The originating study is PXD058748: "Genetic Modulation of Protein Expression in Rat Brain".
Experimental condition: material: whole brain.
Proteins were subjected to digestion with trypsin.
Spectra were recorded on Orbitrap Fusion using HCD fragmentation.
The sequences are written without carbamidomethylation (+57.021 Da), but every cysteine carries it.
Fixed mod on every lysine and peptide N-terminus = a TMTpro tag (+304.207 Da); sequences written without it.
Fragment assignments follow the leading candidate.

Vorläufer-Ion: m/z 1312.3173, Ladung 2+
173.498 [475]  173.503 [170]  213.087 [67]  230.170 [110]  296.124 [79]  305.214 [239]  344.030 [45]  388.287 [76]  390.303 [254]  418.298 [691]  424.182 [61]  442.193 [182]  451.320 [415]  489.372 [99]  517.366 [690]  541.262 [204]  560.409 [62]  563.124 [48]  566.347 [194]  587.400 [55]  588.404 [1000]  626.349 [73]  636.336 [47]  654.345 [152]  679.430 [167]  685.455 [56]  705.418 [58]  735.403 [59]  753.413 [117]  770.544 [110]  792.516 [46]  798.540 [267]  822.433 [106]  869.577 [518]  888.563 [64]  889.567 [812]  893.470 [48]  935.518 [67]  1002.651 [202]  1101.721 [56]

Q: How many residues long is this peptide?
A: Its length is 19 residues.

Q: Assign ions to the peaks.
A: 451.32 [y1 +K], 566.35 [y2 +D], 679.43 [y3 +L], 792.52 [y4 +L], 889.57 [y5 +P], 1002.65 [y6 +I], 1101.72 [y7 +V], 418.30 [b1 +L], 517.37 [b2 +V], 588.40 [b3 +A], 685.46 [b4 +P], 798.54 [b5 +L], 869.58 [b6 +A], 390.30 [a1], 489.37 [a2], 560.41 [a3], 770.54 [a5], 213.09 [int(PD)], 442.19 [int(PDTQ)], 541.26 [int(PDTQV)], 654.35 [int(PDTQVL)], 305.21 [whole tag]

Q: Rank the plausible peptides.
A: LVAPLAPDTQVLVIPLLDK (0.99)

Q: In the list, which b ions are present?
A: b1, b2, b3, b4, b5 and b6.